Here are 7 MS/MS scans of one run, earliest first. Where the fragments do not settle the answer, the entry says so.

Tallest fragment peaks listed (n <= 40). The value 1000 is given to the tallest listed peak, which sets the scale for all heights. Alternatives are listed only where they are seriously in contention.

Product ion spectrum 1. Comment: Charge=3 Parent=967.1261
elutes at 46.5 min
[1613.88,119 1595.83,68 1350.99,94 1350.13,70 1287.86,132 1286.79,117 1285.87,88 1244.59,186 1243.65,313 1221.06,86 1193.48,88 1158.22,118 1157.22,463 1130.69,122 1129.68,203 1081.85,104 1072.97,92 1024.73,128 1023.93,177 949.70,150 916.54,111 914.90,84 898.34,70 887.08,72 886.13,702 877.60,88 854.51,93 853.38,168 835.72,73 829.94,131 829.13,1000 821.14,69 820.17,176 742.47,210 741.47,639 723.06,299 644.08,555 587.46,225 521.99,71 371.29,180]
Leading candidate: VARFIC[Trioxidation]DIYNPDGTPFEGDPRNNLK, 0.40
Ion assignments:
ion	m/z
y6^2	371.29
y9^2	521.99
b5	587.46
y11^2	644.08
y13^2	723.06
y6	741.47
y6 iso1	742.47
y15-18^2	820.17
y15^2	829.13
b7	853.38
b7 iso1	854.51
y16^2	886.13
y18^2	1023.93
y19-18^2 or y19-17^2	1072.97
y19^2	1081.85
b9	1129.68
b9 iso1	1130.69
y20^2	1157.22
b10	1243.65
b10 iso1	1244.59
y11	1286.79
b14-18	1595.83
b14	1613.88

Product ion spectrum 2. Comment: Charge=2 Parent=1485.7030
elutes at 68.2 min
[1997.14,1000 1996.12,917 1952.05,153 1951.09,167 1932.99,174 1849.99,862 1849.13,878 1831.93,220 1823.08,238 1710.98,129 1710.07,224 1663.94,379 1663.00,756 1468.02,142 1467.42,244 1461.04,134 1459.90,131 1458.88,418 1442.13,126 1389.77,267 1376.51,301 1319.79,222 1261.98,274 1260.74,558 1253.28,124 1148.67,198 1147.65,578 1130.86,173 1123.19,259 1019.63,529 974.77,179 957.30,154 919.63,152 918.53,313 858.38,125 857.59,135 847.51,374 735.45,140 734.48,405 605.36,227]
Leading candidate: AFIN[Deamidated]GNTGVVFGEWSEIQTAIEENQSK picked at isotope +1, 0.90
Bonds covered: 13 of 26
Ion assignments:
ion	m/z
y5	605.36
y6	734.48
y6 iso1	735.45
y7	847.51
b9-18	857.59
y8	918.53
y8 iso1	919.63
b10	974.77
y9	1019.63
y10	1147.65
y10 iso1	1148.67
y23-18^2	1253.28
y11	1260.74
y24^2	1319.79
y25^2	1376.51
y12	1389.77
y14	1663.00
y14 iso1	1663.94
b16	1710.07
b16 iso1	1710.98
b17	1823.08
y16-17	1831.93
y16	1849.13
y16 iso1	1849.99
b18-18	1932.99
b18	1951.09
b18 iso1	1952.05
y17	1996.12
y17 iso1	1997.14

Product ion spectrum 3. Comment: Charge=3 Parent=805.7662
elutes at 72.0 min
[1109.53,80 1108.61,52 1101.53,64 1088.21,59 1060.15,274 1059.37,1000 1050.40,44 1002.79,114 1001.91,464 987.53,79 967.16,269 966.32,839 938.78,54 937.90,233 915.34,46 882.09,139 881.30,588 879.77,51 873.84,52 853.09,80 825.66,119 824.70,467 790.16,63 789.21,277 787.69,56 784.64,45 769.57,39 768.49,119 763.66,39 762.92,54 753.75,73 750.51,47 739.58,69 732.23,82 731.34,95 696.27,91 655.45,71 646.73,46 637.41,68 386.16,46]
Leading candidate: AGAVNAGLLAAQ[Deamidated]ILSAFDEDLARK, 0.40; alternatively AGAVN[Deamidated]AGLLAAQILSAFDEDLARK, 0.35
These differ only in where the modification sits.
Ion assignments (top candidate):
ion	m/z
b8-17	637.41
y6	731.34
b9-17	750.51
y14^2	789.21
y15^2	824.70
y16^2	881.30
y17^2	937.90
y18^2	966.32
y19^2	1001.91
y20^2	1059.37
y21^2	1108.61

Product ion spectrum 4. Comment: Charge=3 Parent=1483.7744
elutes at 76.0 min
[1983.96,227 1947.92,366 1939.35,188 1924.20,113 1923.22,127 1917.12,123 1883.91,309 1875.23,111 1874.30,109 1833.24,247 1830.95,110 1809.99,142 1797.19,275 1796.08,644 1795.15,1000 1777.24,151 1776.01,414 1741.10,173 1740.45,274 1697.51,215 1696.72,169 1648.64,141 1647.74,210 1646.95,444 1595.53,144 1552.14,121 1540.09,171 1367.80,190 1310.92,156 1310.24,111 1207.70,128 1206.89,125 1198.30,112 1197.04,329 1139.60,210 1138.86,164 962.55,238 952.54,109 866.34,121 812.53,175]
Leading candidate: PETIDQTNASVSQSQQ[Deamidated]DLIDQLLKPEVQ[Deamidated]ESLTVLVDQLPK, 0.25; alternatively PETIDQTNASVSQSQ[Deamidated]QDLIDQLLKPEVQ[Deamidated]ESLTVLVDQLPK, 0.15; alternatively PETIDQTNASVSQSQQ[Deamidated]DLIDQLLKPEVQESLTVLVDQ[Deamidated]LPK, 0.10; alternatively PETIDQTNASVSQ[Deamidated]SQQDLIDQLLKPEVQ[Deamidated]ESLTVLVDQLPK, 0.10
These differ only in where the modification sits.
Ion assignments (top candidate):
ion	m/z
y7	812.53
b9-18	952.54
y17^2	962.55
y20^2 or b11-17	1139.60
y21^2	1197.04
b22-18^2	1198.30
b22^2	1206.89
y23^2	1310.24
y27^2	1540.09
y29^2	1646.95
y30^2	1696.72
y31^2	1740.45
y32^2	1776.01
b17	1830.95
y33^2	1833.24
y34^2	1883.91
y35^2	1947.92

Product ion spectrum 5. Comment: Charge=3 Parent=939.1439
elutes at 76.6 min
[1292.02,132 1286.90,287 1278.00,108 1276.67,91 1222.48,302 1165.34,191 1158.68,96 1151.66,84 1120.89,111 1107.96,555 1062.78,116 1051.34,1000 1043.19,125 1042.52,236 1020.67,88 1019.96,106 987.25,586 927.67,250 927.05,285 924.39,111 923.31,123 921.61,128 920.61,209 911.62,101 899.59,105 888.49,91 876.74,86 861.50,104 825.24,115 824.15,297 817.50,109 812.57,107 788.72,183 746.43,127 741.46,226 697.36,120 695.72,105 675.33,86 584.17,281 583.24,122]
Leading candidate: QNENDIQVNIAGEIDVYSAPVLREK picked at isotope +1, 0.40; alternatively QNENDIQVN[Deamidated]IAGEIDVYSAPVLREK, 0.20; alternatively QNENDIQ[Deamidated]VNIAGEIDVYSAPVLREK, 0.15
Ion assignments (top candidate):
ion	m/z
b5-18	583.24
b5-17	584.17
y12^2	695.72
b6-17	697.36
y6	741.46
y14^2	788.72
y7	812.57
y15^2	824.15
y8	899.59
y18^2	987.25
y19^2	1051.34
y9	1062.78
y20^2	1107.96
y21^2	1165.34
y22^2	1222.48
y11	1276.67
y23^2	1286.90

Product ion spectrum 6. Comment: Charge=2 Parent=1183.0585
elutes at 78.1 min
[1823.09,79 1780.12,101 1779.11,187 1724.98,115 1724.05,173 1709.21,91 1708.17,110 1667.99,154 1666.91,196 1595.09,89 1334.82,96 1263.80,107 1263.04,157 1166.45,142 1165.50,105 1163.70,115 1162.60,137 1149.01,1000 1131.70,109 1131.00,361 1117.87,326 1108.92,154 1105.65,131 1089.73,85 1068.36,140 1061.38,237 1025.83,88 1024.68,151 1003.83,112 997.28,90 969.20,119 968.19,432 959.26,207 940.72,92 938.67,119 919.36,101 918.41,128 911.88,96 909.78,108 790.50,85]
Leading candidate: NEEIGVGFNAATGEWVNM[Carbamidomethyl]IEK, 0.30; alternatively NEEIGVGFNAATGE[Carbamidomethyl]WVNMIEK, 0.20; alternatively NEEIGVGFNAATGEWVNMIE[Carbamidomethyl]K, 0.20
These differ only in where the modification sits.
Ion assignments (top candidate):
ion	m/z
y6	790.50
y17^2	940.72
y18^2	997.28
y8	1105.65
y9	1162.60
y9 iso1	1163.70
y11	1334.82
y14	1666.91
y14 iso1	1667.99
y15	1724.05
y15 iso1	1724.98
y16	1823.09

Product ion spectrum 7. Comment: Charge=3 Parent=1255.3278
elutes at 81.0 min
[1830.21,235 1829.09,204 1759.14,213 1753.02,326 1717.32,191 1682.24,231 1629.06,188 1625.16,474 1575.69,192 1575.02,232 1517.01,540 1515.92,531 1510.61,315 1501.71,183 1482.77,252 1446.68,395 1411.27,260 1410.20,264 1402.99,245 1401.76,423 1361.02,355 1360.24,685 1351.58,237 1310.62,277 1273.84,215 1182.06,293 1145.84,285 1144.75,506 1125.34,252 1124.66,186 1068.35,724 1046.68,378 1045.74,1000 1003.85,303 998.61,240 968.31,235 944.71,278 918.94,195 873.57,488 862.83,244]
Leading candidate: LN[Deamidated]GGAMRVPTPN[Deamidated]VSLVDLVAELNQEVTAEEVNAALK, 0.50; alternatively LNGGAMR[Deamidated]VPTPN[Deamidated]VSLVDLVAELNQEVTAEEVNAALK, 0.15; alternatively LN[Deamidated]GGAMR[Deamidated]VPTPNVSLVDLVAELNQEVTAEEVNAALK, 0.10; alternatively LN[Deamidated]GGAMRVPTPNVSLVDLVAELN[Deamidated]QEVTAEEVNAALK, 0.10
These differ only in where the modification sits.
Ion assignments (top candidate):
ion	m/z
b17^2	862.83
y8	873.57
b18^2	918.94
y9	944.71
b10	998.61
y10	1045.74
y10 iso1	1046.68
b22^2	1125.34
y11	1144.75
y11 iso1	1145.84
b23^2	1182.06
y12	1273.84
b25^2	1310.62
b26^2	1360.24
y13	1401.76
b28^2	1446.68
y28^2	1482.77
b29^2	1510.61
y14	1515.92
y14 iso1	1517.01
b30^2	1575.69
b31^2	1625.16
y15	1629.06
b32^2	1682.24
b33^2	1717.32
b34^2	1753.02
y17	1829.09
y17 iso1	1830.21

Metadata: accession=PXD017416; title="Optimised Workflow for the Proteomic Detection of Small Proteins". The origin of the sample is Bacillus subtilis subsp. subtilis str. 168. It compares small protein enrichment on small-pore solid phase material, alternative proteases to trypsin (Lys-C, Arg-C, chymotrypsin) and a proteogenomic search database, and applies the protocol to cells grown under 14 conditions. Conditions of this sample: strain: 168 trp+; material: cells (intracellular proteins); extract: Lys-C digest; method: LTQ Orbitrap Elite, CID. Protein digestion was performed with trypsin. Precursors were fragmented using CID. Expect fragment mass errors of up to 0.5 m/z.